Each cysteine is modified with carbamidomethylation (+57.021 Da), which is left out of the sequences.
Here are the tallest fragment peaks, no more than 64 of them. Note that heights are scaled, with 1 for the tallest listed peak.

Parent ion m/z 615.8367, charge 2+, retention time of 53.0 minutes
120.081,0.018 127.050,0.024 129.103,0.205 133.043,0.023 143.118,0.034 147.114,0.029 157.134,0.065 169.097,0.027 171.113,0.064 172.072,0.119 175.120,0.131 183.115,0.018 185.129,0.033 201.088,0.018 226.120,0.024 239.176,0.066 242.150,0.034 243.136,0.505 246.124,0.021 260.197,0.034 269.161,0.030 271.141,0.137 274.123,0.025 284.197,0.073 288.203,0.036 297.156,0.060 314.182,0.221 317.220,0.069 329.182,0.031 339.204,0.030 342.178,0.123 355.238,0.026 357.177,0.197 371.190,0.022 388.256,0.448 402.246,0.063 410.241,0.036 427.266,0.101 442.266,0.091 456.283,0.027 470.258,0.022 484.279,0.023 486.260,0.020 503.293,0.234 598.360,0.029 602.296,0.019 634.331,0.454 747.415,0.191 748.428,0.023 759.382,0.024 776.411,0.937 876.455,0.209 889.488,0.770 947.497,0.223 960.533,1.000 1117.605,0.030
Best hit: GGGVALCLTNLR [0.99]
Elemental formula: C51H91N17O16S | Precursor error: +3.1 ppm | Matched intensity: 54% | Bond coverage: 8 of 11 | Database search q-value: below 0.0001 | Source protein: Ribonucleoside-diphosphate reductase (nrdE, Q577C8) | Neutral mass: 1229.659 Da | Stretches of unproven order: C7-L8
Fragment annotation:
* 133.043 = Imm-C(cam)
* 157.134 = int(AL-CO)
* 172.072 = b_3
* 175.120 = y_1
* 185.129 = int(AL)
* 271.141 = b_4
* 274.123 = int(LC)
* 288.203 = y_2
* 314.182 = a_5
* 329.182 = int(LTN)
* 342.178 = b_5
* 402.246 = y_3
* 442.266 = int(LTNL)
* 503.293 = y_4
* 759.382 = y_6-NH3
* 776.411 = y_6
* 889.488 = y_7
* 960.533 = y_8
Probable co-eluting peptide: LGLAELPYQAR [z=2] - b_2 171.113, b_3 284.197, b_5 484.279, y_5 634.331, y_6 747.415, y_7 876.455, y_8 947.497, y_10 1117.605

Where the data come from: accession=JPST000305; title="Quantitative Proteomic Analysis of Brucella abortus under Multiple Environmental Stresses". Origin (species): Brucella abortus. The sample: strain: 104-M; material: cells. Proteolysis was carried out with trypsin. The mass spectrometer used for acquisition was Q Exactive.